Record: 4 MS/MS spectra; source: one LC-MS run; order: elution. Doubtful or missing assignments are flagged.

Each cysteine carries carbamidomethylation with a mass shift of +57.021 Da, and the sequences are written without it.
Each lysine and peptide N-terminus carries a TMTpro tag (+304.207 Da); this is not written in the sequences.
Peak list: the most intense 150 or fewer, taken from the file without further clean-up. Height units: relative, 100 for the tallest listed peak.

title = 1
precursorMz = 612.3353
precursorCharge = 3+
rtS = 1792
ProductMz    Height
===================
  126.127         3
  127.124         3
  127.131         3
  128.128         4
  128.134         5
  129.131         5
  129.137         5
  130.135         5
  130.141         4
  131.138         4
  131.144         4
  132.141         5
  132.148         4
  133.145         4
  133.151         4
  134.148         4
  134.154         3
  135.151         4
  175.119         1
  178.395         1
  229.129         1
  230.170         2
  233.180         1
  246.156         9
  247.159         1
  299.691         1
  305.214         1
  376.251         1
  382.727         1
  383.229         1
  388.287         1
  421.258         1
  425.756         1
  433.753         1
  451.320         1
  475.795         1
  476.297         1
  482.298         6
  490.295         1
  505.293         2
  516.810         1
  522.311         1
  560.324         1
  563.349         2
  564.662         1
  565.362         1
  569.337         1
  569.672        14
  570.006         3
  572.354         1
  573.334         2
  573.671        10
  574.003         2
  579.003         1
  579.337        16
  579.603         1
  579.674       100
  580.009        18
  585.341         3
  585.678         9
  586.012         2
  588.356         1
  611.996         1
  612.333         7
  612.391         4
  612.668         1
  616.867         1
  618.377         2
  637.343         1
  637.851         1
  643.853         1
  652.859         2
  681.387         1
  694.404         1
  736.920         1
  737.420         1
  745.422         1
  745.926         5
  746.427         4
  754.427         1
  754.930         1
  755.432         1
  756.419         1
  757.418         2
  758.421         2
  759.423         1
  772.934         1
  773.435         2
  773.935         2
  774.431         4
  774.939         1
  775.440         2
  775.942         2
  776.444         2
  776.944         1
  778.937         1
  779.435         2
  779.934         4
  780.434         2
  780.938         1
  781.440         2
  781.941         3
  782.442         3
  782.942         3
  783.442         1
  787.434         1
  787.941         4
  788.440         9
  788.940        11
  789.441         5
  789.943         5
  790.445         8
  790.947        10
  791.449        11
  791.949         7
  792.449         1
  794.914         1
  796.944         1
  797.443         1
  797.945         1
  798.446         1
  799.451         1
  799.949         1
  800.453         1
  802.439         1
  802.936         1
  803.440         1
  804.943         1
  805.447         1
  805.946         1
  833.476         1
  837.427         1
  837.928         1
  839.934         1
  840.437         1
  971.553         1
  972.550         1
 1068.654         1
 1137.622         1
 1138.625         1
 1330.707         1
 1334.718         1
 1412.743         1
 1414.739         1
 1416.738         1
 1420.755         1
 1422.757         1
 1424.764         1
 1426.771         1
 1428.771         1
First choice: AEISS[Phospho]IRENK (confidence 55%) or AEIS[Phospho]SIRENK (confidence 45%)
Positional isomers that this scan does not fully resolve.
Neutral mass: 1833.984 Da
Peaks accounted for for the first candidate: reporter ion = 126.127 | reporter ion = 127.124 | reporter ion = 127.131 | reporter ion = 128.128 | reporter ion = 128.134 | reporter ion = 129.131 | reporter ion = 129.137 | reporter ion = 130.135 | reporter ion = 130.141 | reporter ion = 131.138 | reporter ion = 131.144 | reporter ion = 132.141 | reporter ion = 132.148 | reporter ion = 133.145 | reporter ion = 133.151 | reporter ion = 134.148 | reporter ion = 134.154 | reporter ion = 135.151 | whole tag = 305.214 | b1 = 376.251 | y4²⁺ = 425.756 | y1 = 451.320 | y5²⁺ = 482.298 | b2 = 505.293 | y6-H3PO4²⁺ = 516.810 | b7-H3PO4²⁺ = 522.311 | y7-H3PO4²⁺ = 560.324 | y2 = 565.362 | precursor-H3PO4³⁺ = 579.674 | precursor-H3PO4³⁺ iso1 = 580.009 | precursor³⁺ = 612.333 | precursor³⁺ iso1 = 612.668 | y8-H3PO4²⁺ = 616.867 | b3 = 618.377 | b9-H3PO4²⁺ = 643.853 | y9-H3PO4²⁺ = 681.387 | y3 = 694.404 | b5-H3PO4 = 774.431 | b5-H3PO4 iso1 = 775.440 | y4-NH3 = 833.476 | y8 = 1330.707

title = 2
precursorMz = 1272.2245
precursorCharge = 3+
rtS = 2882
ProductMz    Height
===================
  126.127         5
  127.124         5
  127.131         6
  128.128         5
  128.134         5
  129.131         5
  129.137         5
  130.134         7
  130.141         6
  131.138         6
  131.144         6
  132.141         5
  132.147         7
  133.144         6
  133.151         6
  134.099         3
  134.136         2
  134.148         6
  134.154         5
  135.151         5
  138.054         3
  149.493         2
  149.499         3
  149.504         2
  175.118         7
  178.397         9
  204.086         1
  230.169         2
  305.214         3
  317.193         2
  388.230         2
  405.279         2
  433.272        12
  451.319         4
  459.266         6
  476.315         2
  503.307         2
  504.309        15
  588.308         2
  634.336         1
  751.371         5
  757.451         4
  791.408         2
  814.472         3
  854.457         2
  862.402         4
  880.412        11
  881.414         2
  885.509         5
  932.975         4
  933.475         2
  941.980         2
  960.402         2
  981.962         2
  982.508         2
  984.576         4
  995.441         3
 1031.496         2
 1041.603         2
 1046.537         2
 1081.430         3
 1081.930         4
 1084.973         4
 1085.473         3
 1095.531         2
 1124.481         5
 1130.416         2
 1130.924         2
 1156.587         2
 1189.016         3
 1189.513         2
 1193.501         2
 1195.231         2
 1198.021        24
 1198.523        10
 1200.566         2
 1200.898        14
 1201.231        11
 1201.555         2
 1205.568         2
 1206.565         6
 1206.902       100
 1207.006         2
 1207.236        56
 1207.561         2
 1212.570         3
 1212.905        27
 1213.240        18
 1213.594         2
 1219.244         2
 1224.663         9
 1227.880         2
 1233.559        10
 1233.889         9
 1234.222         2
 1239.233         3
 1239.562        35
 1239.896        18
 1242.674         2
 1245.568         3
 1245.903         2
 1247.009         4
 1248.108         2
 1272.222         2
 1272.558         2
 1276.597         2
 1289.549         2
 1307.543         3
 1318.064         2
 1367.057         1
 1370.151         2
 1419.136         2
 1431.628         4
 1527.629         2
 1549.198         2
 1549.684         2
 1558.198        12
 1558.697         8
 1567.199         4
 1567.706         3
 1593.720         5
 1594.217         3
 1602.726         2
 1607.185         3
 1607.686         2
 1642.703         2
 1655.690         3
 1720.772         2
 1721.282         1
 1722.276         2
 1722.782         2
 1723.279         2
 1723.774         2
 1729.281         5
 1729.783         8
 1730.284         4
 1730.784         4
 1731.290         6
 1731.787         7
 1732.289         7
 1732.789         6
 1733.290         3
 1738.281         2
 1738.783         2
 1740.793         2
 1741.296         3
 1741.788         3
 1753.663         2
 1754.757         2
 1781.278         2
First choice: QAPGVGAVGGGS[Phospho]PEREEVGAGYNS[Phospho]EDEYEAAAAR (confidence 99%)
Monoisotopic mass: 3813.6481 Da
Cleavages seen: 21 of 33
Neutral mass: 3813.652 Da
Order not shown by the fragments: P3-V5, G10-S12, P13-E17, G19-A20, G21-Y22, N23-S24
Peaks accounted for: reporter ion = 126.127 | reporter ion = 127.124 | reporter ion = 127.131 | reporter ion = 128.128 | reporter ion = 128.134 | reporter ion = 129.131 | reporter ion = 129.137 | reporter ion = 130.134 | reporter ion = 130.141 | reporter ion = 131.138 | reporter ion = 131.144 | reporter ion = 132.141 | reporter ion = 132.147 | reporter ion = 133.144 | reporter ion = 133.151 | reporter ion = 134.148 | reporter ion = 134.154 | reporter ion = 135.151 | y1 = 175.118 | whole tag = 305.214 | y3 = 317.193 | y4 = 388.230 | a1 = 405.279 | b1 = 433.272 | y5 = 459.266 | a2 = 476.315 | b2 = 504.309 | y6 = 588.308 | y7 = 751.371 | b5 = 757.451 | b6 = 814.472 | y8-H2O = 862.402 | y8 = 880.412 | y8 iso1 = 881.414 | b7 = 885.509 | b17-H3PO4²⁺ = 932.975 | b17-H3PO4²⁺ iso1 = 933.475 | b17²⁺ = 981.962 | b18-H3PO4²⁺ = 982.508 | b8 = 984.576 | y9 = 995.441 | b18²⁺ = 1031.496 | b9 = 1041.603 | b20-H3PO4²⁺ = 1046.537 | y20-H3PO4²⁺ = 1084.973 | y20-H3PO4²⁺ iso1 = 1085.473 | b20²⁺ = 1095.531 | y10 = 1124.481 | b22-H3PO4²⁺ = 1156.587 | y11-H3PO4 = 1193.501 | y22-H3PO4²⁺ = 1198.021 | y22-H3PO4²⁺ iso1 = 1198.523 | b22²⁺ = 1205.568 | b23-H3PO4²⁺ = 1213.594 | b12-H3PO4 = 1224.663 | precursor-H3PO4³⁺ = 1239.562 | precursor-H3PO4³⁺ iso1 = 1239.896 | y22²⁺ = 1247.009 | precursor³⁺ = 1272.222 | precursor³⁺ iso1 = 1272.558 | y12-H3PO4 = 1307.543 | y26-H3PO4²⁺ = 1367.057 | b26-H3PO4²⁺ = 1419.136 | y14-H3PO4 = 1527.629 | y32-H3PO4²⁺ = 1607.185 | y32-H3PO4²⁺ iso1 = 1607.686 | y33-H3PO4²⁺ = 1642.703 | y16-H3PO4 = 1655.690 | y16 = 1753.663 | y17-H3PO4 = 1754.757

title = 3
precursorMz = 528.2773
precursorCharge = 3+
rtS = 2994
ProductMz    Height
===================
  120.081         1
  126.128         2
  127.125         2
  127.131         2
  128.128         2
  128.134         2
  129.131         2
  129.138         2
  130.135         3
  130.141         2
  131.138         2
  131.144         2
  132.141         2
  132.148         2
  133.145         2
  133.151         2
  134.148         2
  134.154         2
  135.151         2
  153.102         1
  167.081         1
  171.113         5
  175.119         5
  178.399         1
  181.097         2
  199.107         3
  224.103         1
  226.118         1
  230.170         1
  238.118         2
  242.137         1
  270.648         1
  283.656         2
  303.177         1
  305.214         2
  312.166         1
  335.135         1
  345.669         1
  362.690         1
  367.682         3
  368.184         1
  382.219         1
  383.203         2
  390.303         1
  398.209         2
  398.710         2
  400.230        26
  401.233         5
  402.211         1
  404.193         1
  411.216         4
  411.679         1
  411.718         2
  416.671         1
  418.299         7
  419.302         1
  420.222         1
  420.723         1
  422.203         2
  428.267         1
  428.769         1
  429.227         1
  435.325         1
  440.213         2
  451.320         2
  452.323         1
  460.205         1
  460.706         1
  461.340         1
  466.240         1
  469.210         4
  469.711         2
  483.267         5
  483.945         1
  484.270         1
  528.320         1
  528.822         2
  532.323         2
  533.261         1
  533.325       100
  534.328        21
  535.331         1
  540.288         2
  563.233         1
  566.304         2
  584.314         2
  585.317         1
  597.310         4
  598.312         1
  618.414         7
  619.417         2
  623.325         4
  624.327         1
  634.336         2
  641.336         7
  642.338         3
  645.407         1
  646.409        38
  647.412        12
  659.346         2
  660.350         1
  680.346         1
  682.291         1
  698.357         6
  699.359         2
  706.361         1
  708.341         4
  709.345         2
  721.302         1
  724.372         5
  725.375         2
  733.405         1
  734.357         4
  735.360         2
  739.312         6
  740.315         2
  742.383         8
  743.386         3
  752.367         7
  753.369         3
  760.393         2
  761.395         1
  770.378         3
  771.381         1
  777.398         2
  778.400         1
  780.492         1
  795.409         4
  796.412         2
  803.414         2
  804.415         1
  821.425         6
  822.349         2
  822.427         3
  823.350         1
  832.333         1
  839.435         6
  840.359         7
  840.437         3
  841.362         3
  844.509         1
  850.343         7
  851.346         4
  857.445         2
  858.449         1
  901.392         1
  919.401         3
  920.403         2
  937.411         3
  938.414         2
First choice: LDIPTGTT[Phospho]PQR (confidence 95%)
Monoisotopic mass: 1581.8088 Da
Cleavages seen: 9 of 10
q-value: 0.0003
Neutral mass: 1581.810 Da
Order not shown by the fragments: T7-T8
Peaks accounted for: reporter ion = 126.128 | reporter ion = 127.125 | reporter ion = 127.131 | reporter ion = 128.128 | reporter ion = 128.134 | reporter ion = 129.131 | reporter ion = 129.138 | reporter ion = 130.135 | reporter ion = 130.141 | reporter ion = 131.138 | reporter ion = 131.144 | reporter ion = 132.141 | reporter ion = 132.148 | reporter ion = 133.145 | reporter ion = 133.151 | reporter ion = 134.148 | reporter ion = 134.154 | reporter ion = 135.151 | int(PT-CO) = 171.113 | y1 = 175.119 | int(PT-H2O) = 181.097 | int(PT) = 199.107 | int(PQ) = 226.118 | y4-H3PO4²⁺ = 242.137 | y2 = 303.177 | whole tag = 305.214 | y3-H2O = 382.219 | y3-NH3 = 383.203 | a1 = 390.303 | y3 = 400.230 | y3 iso1 = 401.233 | y7-H2O²⁺ = 411.679 | b1 = 418.299 | b1 iso1 = 419.302 | y8-H3PO4²⁺ = 420.222 | y8-H3PO4²⁺ iso1 = 420.723 | y8-H2O²⁺ = 460.205 | y8-H2O²⁺ iso1 = 460.706 | y8²⁺ = 469.210 | y8²⁺ iso1 = 469.711 | y4-H3PO4 = 483.267 | y4-H3PO4 iso1 = 484.270 | b2 = 533.325 | b2 iso1 = 534.328 | b2 iso2 = 535.331 | y4-H2O = 563.233 | y5-H3PO4 = 584.314 | y5-H3PO4 iso1 = 585.317 | a3 = 618.414 | a3 iso1 = 619.417 | y6-H3PO4 = 641.336 | y6-H3PO4 iso1 = 642.338 | b3 = 646.409 | b3 iso1 = 647.412 | y5 = 682.291 | y6-H2O = 721.302 | y6 = 739.312 | y6 iso1 = 740.315 | y7-H3PO4 = 742.383 | y7-H3PO4 iso1 = 743.386 | y7-H2O = 822.349 | y7-H2O iso1 = 823.350 | y8-H3PO4 = 839.435 | y7 = 840.359 | y8-H3PO4 iso1 = 840.437 | y7 iso1 = 841.362 | b5 = 844.509 | y8-H2O = 919.401 | y8-H2O iso1 = 920.403 | y8 = 937.411 | y8 iso1 = 938.414

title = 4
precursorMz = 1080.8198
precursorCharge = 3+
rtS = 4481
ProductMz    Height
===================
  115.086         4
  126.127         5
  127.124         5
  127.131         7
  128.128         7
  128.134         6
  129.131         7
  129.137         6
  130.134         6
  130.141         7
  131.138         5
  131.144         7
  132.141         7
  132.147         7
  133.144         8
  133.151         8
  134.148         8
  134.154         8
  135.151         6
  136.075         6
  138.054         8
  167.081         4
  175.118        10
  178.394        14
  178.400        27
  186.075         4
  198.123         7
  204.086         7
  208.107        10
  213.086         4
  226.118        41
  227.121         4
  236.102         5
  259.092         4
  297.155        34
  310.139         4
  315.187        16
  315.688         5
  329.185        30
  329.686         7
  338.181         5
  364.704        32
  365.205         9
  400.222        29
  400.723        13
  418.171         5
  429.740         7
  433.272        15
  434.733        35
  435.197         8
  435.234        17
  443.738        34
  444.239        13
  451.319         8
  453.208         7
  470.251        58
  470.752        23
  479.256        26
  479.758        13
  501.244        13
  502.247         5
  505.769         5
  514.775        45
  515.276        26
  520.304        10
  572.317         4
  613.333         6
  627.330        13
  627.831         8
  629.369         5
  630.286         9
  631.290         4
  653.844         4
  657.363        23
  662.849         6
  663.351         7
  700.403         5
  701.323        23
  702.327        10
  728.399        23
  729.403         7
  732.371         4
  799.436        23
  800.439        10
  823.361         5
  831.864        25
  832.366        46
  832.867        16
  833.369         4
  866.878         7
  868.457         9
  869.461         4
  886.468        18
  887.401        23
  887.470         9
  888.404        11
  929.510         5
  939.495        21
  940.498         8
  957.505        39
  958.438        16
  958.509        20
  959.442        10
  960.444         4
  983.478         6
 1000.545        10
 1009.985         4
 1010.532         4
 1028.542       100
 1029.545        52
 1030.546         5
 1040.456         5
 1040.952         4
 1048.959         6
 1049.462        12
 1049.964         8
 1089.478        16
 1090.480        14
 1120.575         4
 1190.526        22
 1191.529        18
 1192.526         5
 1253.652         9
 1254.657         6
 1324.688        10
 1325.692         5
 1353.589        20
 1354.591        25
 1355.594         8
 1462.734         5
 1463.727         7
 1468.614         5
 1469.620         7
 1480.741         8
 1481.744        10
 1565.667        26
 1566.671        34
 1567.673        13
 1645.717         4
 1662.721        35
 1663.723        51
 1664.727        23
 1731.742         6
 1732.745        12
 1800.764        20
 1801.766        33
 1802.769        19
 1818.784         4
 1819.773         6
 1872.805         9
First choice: QSHAASAAPQASS[Phospho]PPDYTMAWAEYYR (confidence 90%) or QSHAASAAPQAS[Phospho]SPPDYTMAWAEYYR (confidence 5%)
Positional isomers that this scan does not fully resolve.
Monoisotopic mass: 3239.4344 Da
Cleavages seen: 23 of 25
Neutral mass: 3239.438 Da
Order not shown by the fragments: P9-Q10, S12-S13
Peaks accounted for for the first candidate: reporter ion = 126.127 | reporter ion = 127.124 | reporter ion = 127.131 | reporter ion = 128.128 | reporter ion = 128.134 | reporter ion = 129.131 | reporter ion = 129.137 | reporter ion = 130.134 | reporter ion = 130.141 | reporter ion = 131.138 | reporter ion = 131.144 | reporter ion = 132.141 | reporter ion = 132.147 | reporter ion = 133.144 | reporter ion = 133.151 | reporter ion = 134.148 | reporter ion = 134.154 | reporter ion = 135.151 | Y immonium = 136.075 | y1 = 175.118 | int(PQ-CO) = 198.123 | int(PD) = 213.086 | int(PQ) = 226.118 | int(PQ) iso1 = 227.121 | int(APQ) = 297.155 | int(PPD) = 310.139 | b3²⁺ = 329.185 | b3²⁺ iso1 = 329.686 | y2 = 338.181 | b4²⁺ = 364.704 | b4²⁺ iso1 = 365.205 | b5²⁺ = 400.222 | b5²⁺ iso1 = 400.723 | b1 = 433.272 | b6-H2O²⁺ = 434.733 | y6-H2O²⁺ = 435.197 | b6-H2O²⁺ iso1 = 435.234 | b6²⁺ = 443.738 | b6²⁺ iso1 = 444.239 | b7-H2O²⁺ = 470.251 | b7-H2O²⁺ iso1 = 470.752 | b7²⁺ = 479.256 | b7²⁺ iso1 = 479.758 | y3 = 501.244 | y3 iso1 = 502.247 | b8-H2O²⁺ = 505.769 | b8²⁺ = 514.775 | b8²⁺ iso1 = 515.276 | b2 = 520.304 | b10²⁺ = 627.330 | b10²⁺ iso1 = 627.831 | a3 = 629.369 | y4 = 630.286 | y4 iso1 = 631.290 | b11-H2O²⁺ = 653.844 | b3 = 657.363 | b11²⁺ = 662.849 | b11²⁺ iso1 = 663.351 | a4 = 700.403 | y5 = 701.323 | y5 iso1 = 702.327 | b4 = 728.399 | b4 iso1 = 729.403 | b5 = 799.436 | b5 iso1 = 800.439 | y13²⁺ = 831.864 | y13²⁺ iso1 = 832.366 | y13²⁺ iso2 = 832.867 | y13²⁺ iso3 = 833.369 | b6-H2O = 868.457 | b6-H2O iso1 = 869.461 | b6 = 886.468 | y6 = 887.401 | b6 iso1 = 887.470 | y6 iso1 = 888.404 | a7 = 929.510 | b7-H2O = 939.495 | b7-H2O iso1 = 940.498 | b7 = 957.505 | y7 = 958.438 | b7 iso1 = 958.509 | y7 iso1 = 959.442 | y7 iso2 = 960.444 | a8 = 1000.545 | b8-H2O = 1010.532 | b8 = 1028.542 | b8 iso1 = 1029.545 | b8 iso2 = 1030.546 | y8 = 1089.478 | y8 iso1 = 1090.480 | y9 = 1190.526 | y9 iso1 = 1191.529 | y9 iso2 = 1192.526 | b10 = 1253.652 | b10 iso1 = 1254.657 | b11 = 1324.688 | b11 iso1 = 1325.692 | y10 = 1353.589 | y10 iso1 = 1354.591 | y10 iso2 = 1355.594 | y11 = 1468.614 | y11 iso1 = 1469.620 | b13-H3PO4 = 1480.741 | b13-H3PO4 iso1 = 1481.744 | y12 = 1565.667 | y12 iso1 = 1566.671 | y12 iso2 = 1567.673 | y13 = 1662.721 | y13 iso1 = 1663.723 | y13 iso2 = 1664.727 | y14-H3PO4 = 1731.742 | y15-H3PO4 = 1818.784 | y15-H3PO4 iso1 = 1819.773

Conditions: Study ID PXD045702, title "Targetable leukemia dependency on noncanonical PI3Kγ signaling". Source organism: Homo sapiens. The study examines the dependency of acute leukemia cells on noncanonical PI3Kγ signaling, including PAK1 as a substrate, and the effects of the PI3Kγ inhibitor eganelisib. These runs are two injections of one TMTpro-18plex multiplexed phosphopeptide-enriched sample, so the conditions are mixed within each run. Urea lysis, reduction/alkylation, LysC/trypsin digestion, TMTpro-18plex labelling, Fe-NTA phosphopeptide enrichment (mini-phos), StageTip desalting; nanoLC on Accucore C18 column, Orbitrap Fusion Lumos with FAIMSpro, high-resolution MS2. Cleavage enzyme: trypsin. Setup: Orbitrap Fusion Lumos, HCD.